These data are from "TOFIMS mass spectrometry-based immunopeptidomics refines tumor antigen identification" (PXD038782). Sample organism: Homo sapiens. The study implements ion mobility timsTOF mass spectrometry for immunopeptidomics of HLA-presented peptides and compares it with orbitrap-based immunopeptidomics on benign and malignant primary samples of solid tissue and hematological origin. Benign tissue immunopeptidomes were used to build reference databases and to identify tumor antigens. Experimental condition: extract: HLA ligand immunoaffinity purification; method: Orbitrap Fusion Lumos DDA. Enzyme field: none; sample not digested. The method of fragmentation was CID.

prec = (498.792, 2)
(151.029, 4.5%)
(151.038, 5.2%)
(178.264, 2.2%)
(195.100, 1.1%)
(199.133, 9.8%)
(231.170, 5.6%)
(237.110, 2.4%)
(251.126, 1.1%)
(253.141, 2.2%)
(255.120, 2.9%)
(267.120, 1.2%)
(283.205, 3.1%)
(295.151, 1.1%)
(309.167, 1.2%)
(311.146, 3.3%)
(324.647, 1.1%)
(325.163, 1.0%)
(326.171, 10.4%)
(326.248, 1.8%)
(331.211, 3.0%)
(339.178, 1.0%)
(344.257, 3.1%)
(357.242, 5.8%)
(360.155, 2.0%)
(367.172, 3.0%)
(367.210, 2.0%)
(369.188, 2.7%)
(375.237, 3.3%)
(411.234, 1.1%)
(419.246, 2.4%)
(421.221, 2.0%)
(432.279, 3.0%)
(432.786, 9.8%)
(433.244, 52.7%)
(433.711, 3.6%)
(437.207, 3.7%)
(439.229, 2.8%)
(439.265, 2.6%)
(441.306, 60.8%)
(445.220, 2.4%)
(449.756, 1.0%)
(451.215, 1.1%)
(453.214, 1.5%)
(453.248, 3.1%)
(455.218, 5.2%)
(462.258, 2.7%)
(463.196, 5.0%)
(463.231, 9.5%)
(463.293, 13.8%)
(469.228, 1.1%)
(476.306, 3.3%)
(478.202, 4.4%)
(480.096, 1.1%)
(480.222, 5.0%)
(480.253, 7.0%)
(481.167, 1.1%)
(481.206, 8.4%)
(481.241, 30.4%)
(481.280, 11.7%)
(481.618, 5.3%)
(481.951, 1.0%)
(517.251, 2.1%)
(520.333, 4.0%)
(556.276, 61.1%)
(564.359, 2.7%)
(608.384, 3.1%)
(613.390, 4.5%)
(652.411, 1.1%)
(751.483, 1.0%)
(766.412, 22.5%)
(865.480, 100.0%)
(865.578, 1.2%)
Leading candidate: DPFPVPLVI
Estimated confidence: 98%
Molecular formula: C50H77N9O12; Theoretical neutral mass: 995.5692 Da; Intensity explained: 46%; Bonds covered: 5 of 8; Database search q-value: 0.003; Source protein: Cytoplasmic dynein 2 light intermediate chain 1 (DYNC2LI1, Q8TCX1); Location: 175-183; Taxon: Homo sapiens; Order not shown by the fragments: D1-F3, P4-V5
Assignments: 231.170 = y2, 344.257 = y3, 441.306 = y4, 360.155 = b3, 556.276 = b5, 766.412 = b7, 865.480 = b8